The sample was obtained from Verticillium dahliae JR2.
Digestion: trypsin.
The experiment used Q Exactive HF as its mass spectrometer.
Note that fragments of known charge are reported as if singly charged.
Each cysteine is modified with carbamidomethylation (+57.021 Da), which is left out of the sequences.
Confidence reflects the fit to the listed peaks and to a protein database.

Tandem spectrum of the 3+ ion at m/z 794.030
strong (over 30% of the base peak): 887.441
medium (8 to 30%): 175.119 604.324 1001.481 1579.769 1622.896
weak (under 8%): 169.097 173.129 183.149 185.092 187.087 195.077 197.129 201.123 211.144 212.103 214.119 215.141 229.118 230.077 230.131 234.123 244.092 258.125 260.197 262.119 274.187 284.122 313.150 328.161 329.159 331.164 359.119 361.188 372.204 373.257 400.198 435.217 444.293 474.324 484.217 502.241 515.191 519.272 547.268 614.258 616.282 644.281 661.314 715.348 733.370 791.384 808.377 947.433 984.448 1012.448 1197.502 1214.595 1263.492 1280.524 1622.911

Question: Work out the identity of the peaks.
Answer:
m/z 175.12: y1 +R
m/z 274.19: y2 +V
m/z 373.26: y3 +V
m/z 444.29: y4 +A
m/z 604.32: y5 +C
m/z 733.37: y6 +E
m/z 887.44: y8 +PG
m/z 1001.48: y9 +N
m/z 1214.60: y12 +GGV
m/z 214.12: b3 +AAA
m/z 400.20: b4 +W
m/z 547.27: b5 +F
m/z 661.31: b6 +N
m/z 808.38: b7 +F
m/z 1280.52: b12
m/z 435.22: y8-H2O++
m/z 984.45: y9-NH3
m/z 644.28: b6-NH3
m/z 372.20: a4
m/z 519.27: a5
m/z 212.10: internal NP
m/z 230.08: internal DGG
m/z 230.13: internal AW-CO
m/z 234.12: internal FN-CO
m/z 244.09: internal NE
m/z 258.13: internal AW
m/z 262.12: internal FN
m/z 284.12: internal PGE
m/z 328.16: internal GGVN
m/z 329.16: internal AAW
m/z 359.12: internal NED
m/z 515.19: internal PGECA
m/z 614.26: internal PGECAV

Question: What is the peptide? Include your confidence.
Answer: AAAWFNFNEDGGVNPGECAVVR
Assignment confidence: secure

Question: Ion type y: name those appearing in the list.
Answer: y1, y2, y3, y4, y5, y6, y8, y9 and y12.

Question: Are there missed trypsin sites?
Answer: No.

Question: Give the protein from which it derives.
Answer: Mannosyl-oligosaccharide glucosidase (VDGE_06796, A0A444S7X3), residues 318 to 339 (shared; other genes: 1).